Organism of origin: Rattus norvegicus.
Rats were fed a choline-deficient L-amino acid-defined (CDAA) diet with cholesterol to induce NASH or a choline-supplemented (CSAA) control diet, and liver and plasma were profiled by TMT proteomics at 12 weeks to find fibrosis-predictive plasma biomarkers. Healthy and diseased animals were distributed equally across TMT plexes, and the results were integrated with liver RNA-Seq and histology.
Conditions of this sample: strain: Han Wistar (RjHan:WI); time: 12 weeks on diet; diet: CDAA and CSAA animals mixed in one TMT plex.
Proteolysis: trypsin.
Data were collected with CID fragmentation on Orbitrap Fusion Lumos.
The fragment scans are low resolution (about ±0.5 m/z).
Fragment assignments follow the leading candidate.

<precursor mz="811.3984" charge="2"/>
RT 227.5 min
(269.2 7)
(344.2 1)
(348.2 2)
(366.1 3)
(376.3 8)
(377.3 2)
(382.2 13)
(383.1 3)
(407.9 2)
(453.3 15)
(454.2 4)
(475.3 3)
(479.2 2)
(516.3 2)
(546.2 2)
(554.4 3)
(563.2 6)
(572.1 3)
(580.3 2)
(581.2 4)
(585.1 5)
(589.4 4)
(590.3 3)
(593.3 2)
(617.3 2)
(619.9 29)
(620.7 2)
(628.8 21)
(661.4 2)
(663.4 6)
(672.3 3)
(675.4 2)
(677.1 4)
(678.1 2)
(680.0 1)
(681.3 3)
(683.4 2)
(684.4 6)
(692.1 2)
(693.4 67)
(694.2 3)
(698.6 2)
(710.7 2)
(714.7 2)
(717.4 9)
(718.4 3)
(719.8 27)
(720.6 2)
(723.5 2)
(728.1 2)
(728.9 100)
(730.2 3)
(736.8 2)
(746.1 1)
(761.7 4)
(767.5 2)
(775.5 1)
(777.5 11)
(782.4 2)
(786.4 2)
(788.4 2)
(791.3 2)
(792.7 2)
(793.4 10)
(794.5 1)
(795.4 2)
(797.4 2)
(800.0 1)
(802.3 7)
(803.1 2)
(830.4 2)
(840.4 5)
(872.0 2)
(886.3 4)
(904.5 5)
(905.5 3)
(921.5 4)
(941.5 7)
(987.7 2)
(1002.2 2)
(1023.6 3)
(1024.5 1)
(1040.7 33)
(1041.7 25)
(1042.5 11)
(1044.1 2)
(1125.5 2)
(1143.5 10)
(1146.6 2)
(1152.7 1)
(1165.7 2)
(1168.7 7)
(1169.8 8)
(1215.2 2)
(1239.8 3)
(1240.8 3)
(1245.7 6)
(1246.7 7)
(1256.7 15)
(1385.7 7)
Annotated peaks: 366.1: y3 | 479.2: y4 | 663.4: y6-H2O | 681.3: y6 | 782.4: y7 | 840.4: b6 | 941.5: b7 | 1143.5: b9 | 1245.7: y12 | 1256.7: b10 | 1385.7: b11
Rank 1: [TMT6plex]-FAGGDYTTTLEAF (strong)
Modifications: a TMT 6/10/11-plex tag on the N-terminus
Precursor mass error: -3.2 ppm
Share of listed intensity explained: 10%
Source protein: Bifunctional glutamate/proline--tRNA ligase (Eprs1, A0A8I6GJ92)
Taxon: Rattus norvegicus
Precursor neutral mass: 1620.782 Da
Cleavage: one end was not made by the enzyme
Residues whose order the peaks leave open: A2-Y6, A12-F13